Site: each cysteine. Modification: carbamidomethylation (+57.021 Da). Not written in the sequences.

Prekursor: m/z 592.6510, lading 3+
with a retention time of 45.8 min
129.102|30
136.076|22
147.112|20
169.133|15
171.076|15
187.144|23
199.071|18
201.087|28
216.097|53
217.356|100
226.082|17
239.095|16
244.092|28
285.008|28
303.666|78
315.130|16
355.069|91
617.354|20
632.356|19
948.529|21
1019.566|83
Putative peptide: NEAEVTIATSKGDITVK
Confidence in the match: 90%
Modified residues: none; Molecular formula: C75H130N20O29; Calculated mass: 1774.9313 Da; Error: -0.0 ppm; Cleavages seen: 7 of 16; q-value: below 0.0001; Source protein: Peptidyl-prolyl cis-trans isomerase (IGS65_000605, A0AAX1K2L9); Residues: 62-78; Protein's organism: Streptococcus mutans; Order taken from the database: N1-E2, E4-V5, T6-I7, T9-K11, G12-V16
Peak identities: 129.102 [y1-H2O+], 147.112 [y1+], 216.097 [a2+], 226.082 [b2-H2O+], 244.092 [b2+], 315.130 [b3+], 617.354 [y12++], 632.356 [y6+], 948.529 [y9+], 1019.566 [y10+]

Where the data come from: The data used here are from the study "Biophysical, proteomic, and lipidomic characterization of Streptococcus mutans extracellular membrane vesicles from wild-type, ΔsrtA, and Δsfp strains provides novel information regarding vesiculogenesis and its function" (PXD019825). Organism(s): Streptococcus mutans serotype C. The proteins had been digested by trypsin. The instrument in this experiment was Q Exactive HF.